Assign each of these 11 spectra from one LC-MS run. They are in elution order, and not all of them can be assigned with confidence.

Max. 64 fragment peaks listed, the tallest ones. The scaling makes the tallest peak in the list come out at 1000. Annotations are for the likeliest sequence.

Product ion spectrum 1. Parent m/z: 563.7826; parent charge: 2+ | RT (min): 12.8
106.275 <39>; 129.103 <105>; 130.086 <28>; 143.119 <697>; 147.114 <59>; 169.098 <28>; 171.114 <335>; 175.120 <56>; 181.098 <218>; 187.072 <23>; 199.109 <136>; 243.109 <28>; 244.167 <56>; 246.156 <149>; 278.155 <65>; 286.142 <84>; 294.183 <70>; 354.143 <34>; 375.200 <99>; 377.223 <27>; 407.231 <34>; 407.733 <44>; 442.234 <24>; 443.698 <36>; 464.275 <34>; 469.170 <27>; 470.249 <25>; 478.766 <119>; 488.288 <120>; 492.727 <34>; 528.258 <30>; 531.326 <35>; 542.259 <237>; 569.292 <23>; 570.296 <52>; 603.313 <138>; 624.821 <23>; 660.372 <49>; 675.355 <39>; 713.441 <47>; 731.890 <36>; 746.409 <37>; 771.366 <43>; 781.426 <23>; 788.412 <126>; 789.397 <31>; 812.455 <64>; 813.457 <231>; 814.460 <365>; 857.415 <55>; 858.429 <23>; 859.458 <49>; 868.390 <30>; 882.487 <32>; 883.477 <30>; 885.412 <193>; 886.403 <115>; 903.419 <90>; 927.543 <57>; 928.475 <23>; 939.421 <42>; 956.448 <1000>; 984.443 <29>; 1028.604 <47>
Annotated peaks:
143.119 → a2
171.114 → b2
175.120 → y1
243.109 → int. ANG
246.156 → y2
354.143 → int. ANGQ[Ammonia-loss]
375.200 → y3
488.288 → y4
528.258 → y10^2+
603.313 → y5
771.366 → y7
868.390 → y8-17
885.412 → y8
939.421 → y9-17
956.448 → y9
Interpretation: AVANGQ[Ammonia-loss]DIEAR, 50%; AVAN[Ammonia-loss]GQDIEAR, 20%
The fragments leave the site open.

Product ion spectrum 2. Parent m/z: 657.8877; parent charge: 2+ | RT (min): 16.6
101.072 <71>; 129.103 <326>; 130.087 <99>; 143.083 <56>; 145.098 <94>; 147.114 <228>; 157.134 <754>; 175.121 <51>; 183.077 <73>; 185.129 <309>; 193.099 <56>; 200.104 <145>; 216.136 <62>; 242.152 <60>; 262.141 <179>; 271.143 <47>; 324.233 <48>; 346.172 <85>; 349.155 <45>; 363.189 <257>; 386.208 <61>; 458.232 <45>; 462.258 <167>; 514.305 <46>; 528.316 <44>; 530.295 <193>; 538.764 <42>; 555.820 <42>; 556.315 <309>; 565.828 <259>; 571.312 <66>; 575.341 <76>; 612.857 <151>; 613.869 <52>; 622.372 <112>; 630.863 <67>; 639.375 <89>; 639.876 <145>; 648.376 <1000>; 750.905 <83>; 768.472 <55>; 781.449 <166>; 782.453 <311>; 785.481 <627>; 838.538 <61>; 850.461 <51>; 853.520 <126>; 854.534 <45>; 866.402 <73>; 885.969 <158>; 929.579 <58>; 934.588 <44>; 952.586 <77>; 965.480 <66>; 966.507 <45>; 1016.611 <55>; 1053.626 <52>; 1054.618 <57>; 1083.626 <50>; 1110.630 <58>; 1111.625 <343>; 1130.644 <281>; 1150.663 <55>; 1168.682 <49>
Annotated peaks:
129.103 → y1-18
130.087 → y1-17
147.114 → y1
157.134 → a2
185.129 → b2
242.152 → b3
262.141 → y2
363.189 → y3
386.208 → b5
462.258 → y4
514.305 → b6
528.316 → y10-18^2+
565.828 → y11^2+
575.341 → y5
622.372 → y12^2+
853.520 → b9
929.579 → y8
934.588 → b10-18
952.586 → b10
1016.611 → y9
1053.626 → b11
1130.644 → y11
1150.663 → b12-18
1168.682 → b12
Interpretation: ALGGSKP[Oxidation]LIVTDK, 40%

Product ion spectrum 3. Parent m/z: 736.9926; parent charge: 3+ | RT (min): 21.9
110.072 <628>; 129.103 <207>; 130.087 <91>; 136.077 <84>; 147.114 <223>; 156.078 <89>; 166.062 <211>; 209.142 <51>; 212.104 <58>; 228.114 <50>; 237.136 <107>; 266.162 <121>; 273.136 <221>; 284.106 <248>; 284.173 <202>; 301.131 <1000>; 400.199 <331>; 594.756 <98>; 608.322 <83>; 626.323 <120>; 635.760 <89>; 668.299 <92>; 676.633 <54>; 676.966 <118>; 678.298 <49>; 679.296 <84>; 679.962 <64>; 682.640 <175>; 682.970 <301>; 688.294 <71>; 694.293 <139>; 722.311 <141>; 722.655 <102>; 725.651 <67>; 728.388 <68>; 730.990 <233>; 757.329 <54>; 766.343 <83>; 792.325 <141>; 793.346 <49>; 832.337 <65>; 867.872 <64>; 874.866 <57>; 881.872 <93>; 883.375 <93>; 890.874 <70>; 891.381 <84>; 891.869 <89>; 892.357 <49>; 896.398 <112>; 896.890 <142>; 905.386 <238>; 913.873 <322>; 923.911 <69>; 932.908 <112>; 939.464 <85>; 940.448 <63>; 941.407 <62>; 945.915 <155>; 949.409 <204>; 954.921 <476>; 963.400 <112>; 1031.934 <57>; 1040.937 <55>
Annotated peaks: -
Interpretation: unassigned

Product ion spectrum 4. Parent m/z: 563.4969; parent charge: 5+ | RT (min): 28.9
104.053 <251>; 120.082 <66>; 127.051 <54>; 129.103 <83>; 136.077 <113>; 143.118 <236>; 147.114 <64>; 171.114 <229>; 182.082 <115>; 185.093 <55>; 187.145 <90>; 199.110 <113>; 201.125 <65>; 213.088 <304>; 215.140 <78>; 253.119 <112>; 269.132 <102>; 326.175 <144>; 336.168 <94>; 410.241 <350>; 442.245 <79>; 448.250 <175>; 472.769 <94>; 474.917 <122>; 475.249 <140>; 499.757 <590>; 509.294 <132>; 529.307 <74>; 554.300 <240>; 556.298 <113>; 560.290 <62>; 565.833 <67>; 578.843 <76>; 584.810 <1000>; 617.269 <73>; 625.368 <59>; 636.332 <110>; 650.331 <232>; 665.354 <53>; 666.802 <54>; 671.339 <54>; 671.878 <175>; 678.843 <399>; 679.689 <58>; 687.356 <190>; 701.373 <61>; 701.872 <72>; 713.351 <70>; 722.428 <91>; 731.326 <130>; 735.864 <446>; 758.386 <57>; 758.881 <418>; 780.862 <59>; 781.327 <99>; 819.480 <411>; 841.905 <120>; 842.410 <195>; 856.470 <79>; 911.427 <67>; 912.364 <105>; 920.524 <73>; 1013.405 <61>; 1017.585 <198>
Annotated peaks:
104.053 → imm. M
129.103 → y1-18
143.118 → int. LG-28
147.114 → y1
171.114 → int. LG
185.093 → int. PD-28
199.110 → int. PT
213.088 → int. PD
326.175 → int. PDL
336.168 → b5^2+
410.241 → y7^2+
442.245 → b7^2+
448.250 → y12^3+
499.757 → b8^2+
509.294 → y9^2+
556.298 → b4
565.833 → y10^2+
584.810 → b10^2+
625.368 → y5
650.331 → b11^2+
671.878 → y12^2+
678.843 → b12^2+
722.428 → y6
735.864 → b13^2+
819.480 → y7
841.905 → b15^2+
842.410 → b15^2+ isotope
920.524 → y8
1017.585 → y9
Interpretation: RRNEDVIDLGMGNPDLPTPPHIVEK at M+1, 99%
Residues whose order the peaks leave open: R1-E4, V6-I7, L9-G10, P14-D15, H21-E24

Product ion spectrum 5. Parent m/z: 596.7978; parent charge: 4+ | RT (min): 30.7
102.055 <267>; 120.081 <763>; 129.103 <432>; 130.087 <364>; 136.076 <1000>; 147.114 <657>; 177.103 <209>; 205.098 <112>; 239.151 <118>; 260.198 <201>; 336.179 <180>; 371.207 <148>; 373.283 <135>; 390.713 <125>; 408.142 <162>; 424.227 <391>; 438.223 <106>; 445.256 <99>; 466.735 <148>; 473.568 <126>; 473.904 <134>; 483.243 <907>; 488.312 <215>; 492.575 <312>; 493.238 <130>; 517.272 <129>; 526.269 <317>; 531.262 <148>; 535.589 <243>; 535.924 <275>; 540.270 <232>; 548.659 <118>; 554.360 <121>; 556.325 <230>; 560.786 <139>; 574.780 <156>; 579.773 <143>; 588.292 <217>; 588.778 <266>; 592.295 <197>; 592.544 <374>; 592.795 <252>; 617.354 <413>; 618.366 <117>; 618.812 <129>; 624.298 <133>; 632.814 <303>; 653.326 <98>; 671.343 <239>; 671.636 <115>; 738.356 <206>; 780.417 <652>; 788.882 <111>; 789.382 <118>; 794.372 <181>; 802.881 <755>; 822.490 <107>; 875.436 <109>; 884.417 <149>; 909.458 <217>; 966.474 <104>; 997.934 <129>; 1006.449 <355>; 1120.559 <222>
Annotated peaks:
102.055 → imm. E
120.081 → imm. F
129.103 → y1-18
130.087 → y1-17
136.076 → imm. Y
147.114 → y1
177.103 → b3-18^2+
205.098 → int. GF
239.151 → b2-17
260.198 → y2
336.179 → b6^2+
371.207 → b3
373.283 → y3
390.713 → y6^2+
408.142 → int. YED
438.223 → b8^2+
466.735 → b9^2+
473.568 → b14^3+
473.904 → b14^3+ isotope
488.312 → y4
492.575 → b15^3+
531.262 → b10-18^2+
535.589 → b16^3+
535.924 → b16^3+ isotope
540.270 → b10^2+
556.325 → b5
560.786 → y10^2+
588.292 → b11-18^2+
588.778 → b11-17^2+
592.295 → parent-18^4+
592.544 → parent-17^4+
592.795 → parent-17^4+ isotope
617.354 → y5
624.298 → b12-17^2+
632.814 → b12^2+
653.326 → y12^2+
738.356 → b15^2+
780.417 → y6
794.372 → b16-17^2+
802.881 → b16^2+
875.436 → b8
884.417 → b17^2+
909.458 → y7
966.474 → y8
997.934 → b19-17^2+
1006.449 → b19^2+
1120.559 → y10
Interpretation: VRDGKDGFGFNAAT[Dehydrated]GEYEDLIK, 85%
Residues whose order the peaks leave open: V1-D3, G4-K5, G7-F8, N11-A12, A13-T14

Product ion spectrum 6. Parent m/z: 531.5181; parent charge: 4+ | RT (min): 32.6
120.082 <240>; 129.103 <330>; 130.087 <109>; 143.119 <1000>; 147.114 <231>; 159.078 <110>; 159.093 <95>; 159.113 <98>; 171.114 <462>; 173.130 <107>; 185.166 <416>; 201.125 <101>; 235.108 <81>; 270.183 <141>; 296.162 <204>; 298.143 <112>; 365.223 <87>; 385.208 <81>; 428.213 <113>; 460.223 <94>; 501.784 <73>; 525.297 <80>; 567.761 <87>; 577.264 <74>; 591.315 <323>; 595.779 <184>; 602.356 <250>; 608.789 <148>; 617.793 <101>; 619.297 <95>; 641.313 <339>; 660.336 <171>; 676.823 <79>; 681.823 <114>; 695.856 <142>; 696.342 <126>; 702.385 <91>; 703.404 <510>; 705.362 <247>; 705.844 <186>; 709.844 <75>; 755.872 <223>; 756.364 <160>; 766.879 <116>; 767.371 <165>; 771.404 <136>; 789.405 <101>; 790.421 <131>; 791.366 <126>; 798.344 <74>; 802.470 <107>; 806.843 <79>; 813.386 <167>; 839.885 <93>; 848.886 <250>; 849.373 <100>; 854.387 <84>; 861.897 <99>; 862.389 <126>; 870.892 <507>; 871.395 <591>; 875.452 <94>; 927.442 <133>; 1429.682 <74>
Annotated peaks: -
Interpretation: unknown

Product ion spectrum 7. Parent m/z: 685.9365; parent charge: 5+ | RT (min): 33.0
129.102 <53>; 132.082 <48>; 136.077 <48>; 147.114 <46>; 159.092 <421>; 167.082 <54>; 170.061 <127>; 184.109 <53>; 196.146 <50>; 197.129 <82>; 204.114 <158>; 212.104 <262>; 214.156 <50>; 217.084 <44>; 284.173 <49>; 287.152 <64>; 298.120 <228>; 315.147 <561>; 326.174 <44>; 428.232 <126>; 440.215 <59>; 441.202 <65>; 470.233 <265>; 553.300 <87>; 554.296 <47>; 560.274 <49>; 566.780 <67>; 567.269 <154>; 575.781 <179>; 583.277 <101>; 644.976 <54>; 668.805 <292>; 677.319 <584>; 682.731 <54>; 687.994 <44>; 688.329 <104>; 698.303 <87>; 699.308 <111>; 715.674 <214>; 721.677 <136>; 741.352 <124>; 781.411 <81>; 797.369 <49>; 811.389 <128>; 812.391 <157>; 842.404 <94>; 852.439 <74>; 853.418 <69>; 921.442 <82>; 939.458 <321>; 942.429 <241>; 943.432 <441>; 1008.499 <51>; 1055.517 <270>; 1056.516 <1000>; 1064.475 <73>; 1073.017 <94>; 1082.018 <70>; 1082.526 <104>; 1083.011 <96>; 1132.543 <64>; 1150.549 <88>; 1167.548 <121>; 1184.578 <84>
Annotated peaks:
129.102 → y1-18
136.077 → imm. Y
147.114 → y1
214.156 → a2
284.173 → y2
326.174 → b3-17
440.215 → b4-18
441.202 → b4-17
470.233 → y8^2+
553.300 → b5-18
566.780 → y10-18^2+
567.269 → y10-17^2+
575.781 → y10^2+
721.677 → b19^3+
741.352 → y6
781.411 → b7-18
842.404 → y7
921.442 → y8-18
939.458 → y8
1073.017 → b19-18^2+
1082.018 → b19^2+
1082.526 → b19^2+ isotope
1132.543 → y10-18
1150.549 → y10
Interpretation: QITDLLDAAGM[Oxidation]KYHVYDET[Dehydrated]IPNPTDENVHK, 15%; QITDLLDAAGM[Oxidation]KYHVYD[Dehydrated]ETIPNPTDENVHK, 10%; QITDLLD[Dehydrated]AAGM[Oxidation]KYHVYDETIPNPTDENVHK, 10%
The fragments leave the site open.

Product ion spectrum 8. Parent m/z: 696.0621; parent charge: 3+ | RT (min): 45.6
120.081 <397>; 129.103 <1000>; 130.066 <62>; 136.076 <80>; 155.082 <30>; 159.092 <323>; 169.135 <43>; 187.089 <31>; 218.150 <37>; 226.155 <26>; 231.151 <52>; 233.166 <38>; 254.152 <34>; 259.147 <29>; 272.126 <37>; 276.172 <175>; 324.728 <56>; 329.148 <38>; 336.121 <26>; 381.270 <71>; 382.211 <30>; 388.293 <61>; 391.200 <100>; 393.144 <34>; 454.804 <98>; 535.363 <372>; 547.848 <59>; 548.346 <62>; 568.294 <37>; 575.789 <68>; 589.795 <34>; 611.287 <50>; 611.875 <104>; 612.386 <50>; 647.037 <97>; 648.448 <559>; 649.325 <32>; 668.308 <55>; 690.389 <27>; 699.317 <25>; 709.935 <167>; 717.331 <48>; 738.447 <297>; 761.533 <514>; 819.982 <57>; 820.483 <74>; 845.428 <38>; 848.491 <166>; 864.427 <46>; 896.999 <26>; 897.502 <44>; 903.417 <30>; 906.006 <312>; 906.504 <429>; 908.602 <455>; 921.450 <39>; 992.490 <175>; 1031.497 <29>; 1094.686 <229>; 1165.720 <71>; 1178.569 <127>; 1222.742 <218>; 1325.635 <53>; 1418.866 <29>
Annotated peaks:
120.081 → imm. F
129.103 → y1-18
136.076 → imm. Y
155.082 → int. GP
159.092 → imm. W
218.150 → y2
254.152 → int. GPV
259.147 → b2-17
276.172 → b2
324.728 → y5^2+
336.121 → int. DGY
381.270 → y6^2+
388.293 → y3
391.200 → b3
393.144 → int. DGYG
454.804 → y7^2+
535.363 → y4
547.848 → y8^2+
548.346 → y8^2+ isotope
589.795 → b11^2+
611.287 → b5
611.875 → y10^2+
647.037 → y17^3+
648.448 → y5
668.308 → b6
690.389 → parent-17^3+
709.935 → y12^2+
738.447 → y13^2+
761.533 → y6
819.982 → y14^2+
820.483 → y14^2+ isotope
848.491 → y15^2+
864.427 → b8
896.999 → y16-18^2+
897.502 → y16-18^2+ isotope
906.006 → y16^2+
906.504 → y16^2+ isotope
908.602 → y7
921.450 → b9
992.490 → b10
1094.686 → y8
1165.720 → y9
1178.569 → b11
1222.742 → y10
1325.635 → b12
1418.866 → y12
Interpretation: FKDGYGPVGAWFLLFK[Trimethyl]AK, 90%
Residues whose order the peaks leave open: P7-V8, A17-K18

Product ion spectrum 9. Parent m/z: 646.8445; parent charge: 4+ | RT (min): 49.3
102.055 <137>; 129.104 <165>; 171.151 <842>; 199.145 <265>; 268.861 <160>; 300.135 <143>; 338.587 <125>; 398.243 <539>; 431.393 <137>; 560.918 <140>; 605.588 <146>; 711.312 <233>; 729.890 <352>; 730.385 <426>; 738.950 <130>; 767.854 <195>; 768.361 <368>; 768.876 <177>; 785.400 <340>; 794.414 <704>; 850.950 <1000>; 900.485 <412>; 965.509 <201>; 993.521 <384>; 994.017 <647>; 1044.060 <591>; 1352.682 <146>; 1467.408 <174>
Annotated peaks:
102.055 → imm. E
129.104 → y1-18
171.151 → a2
199.145 → b2
398.243 → y4
729.890 → y14^2+
730.385 → y14^2+ isotope
768.361 → b8-17
785.400 → y15-18^2+
794.414 → y15^2+
850.950 → y16^2+
900.485 → y17^2+
993.521 → y19^2+
994.017 → y19^2+ isotope
1044.060 → y20^2+
Interpretation: VVNGQTGEVLEDAALVLQAQLPPGK with a potassium ion in place of a proton (+37.956 Da); the site is not settled, 40%

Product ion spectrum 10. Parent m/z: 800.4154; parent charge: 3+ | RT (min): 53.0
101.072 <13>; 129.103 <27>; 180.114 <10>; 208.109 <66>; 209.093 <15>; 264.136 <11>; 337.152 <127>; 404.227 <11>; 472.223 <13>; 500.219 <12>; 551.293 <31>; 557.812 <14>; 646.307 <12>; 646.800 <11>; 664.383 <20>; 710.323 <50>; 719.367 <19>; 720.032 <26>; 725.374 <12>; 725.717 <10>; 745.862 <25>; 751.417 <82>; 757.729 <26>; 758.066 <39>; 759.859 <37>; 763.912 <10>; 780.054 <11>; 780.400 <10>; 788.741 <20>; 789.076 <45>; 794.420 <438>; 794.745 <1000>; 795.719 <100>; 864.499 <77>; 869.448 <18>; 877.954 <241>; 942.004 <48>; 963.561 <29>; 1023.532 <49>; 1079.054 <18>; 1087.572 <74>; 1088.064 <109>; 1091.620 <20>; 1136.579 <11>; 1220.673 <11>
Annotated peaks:
101.072 → a1
208.109 → b2-18
209.093 → b2-17
337.152 → b3-17
404.227 → y4
500.219 → b4-17
551.293 → y5
646.307 → b11-17^2+
664.383 → y6
710.323 → b12-17^2+
725.374 → b6-17
751.417 → y7
757.729 → y20^3+
758.066 → y20^3+ isotope
759.859 → b13-17^2+
763.912 → y14^2+
794.420 → parent-18^3+
794.745 → parent-17^3+
864.499 → y8
869.448 → y16-17^2+
877.954 → y16^2+
942.004 → y17^2+
963.561 → y9
1023.532 → y18^2+
1079.054 → y19-17^2+
1087.572 → y19^2+
1091.620 → y10
Interpretation: QPQYKPMNVAEQVISLFAGTR and a sodium ion in place of a proton (+21.982 Da), position not fixed by the fragments, 90%

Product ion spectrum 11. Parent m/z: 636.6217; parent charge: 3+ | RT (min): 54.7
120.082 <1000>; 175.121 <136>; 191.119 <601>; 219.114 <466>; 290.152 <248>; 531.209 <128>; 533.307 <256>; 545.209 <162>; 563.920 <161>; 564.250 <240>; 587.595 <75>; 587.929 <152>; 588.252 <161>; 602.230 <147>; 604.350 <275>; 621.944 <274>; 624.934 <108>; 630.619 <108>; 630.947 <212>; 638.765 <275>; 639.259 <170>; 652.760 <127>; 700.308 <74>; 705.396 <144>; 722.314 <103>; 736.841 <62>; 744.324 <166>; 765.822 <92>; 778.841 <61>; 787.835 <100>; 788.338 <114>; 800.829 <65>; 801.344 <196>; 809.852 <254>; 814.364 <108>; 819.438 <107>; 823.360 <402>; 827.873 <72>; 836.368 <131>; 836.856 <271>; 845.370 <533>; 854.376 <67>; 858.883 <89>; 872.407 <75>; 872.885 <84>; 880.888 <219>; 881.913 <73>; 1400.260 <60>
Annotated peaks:
120.082 → imm. F
175.121 → y1
191.119 → a2
219.114 → b2
290.152 → b3
533.307 → y5
563.920 → y16^3+
564.250 → y16^3+ isotope
604.350 → y6
630.619 → parent-18^3+
630.947 → parent-17^3+
700.308 → y13-17^2+
705.396 → y7
744.324 → y14^2+
801.344 → y15-17^2+
809.852 → y15^2+
819.438 → y8
836.368 → y16-18^2+
836.856 → y16-17^2+
845.370 → y16^2+
880.888 → y17^2+
Interpretation: FAAMAEIMGENTAGLSTR, carrying a potassium ion in place of a proton (+37.956 Da) at an undetermined site, 90%

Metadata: The digestion used trypsin. Instrument: Orbitrap Exploris 480 (fragmentation by HCD).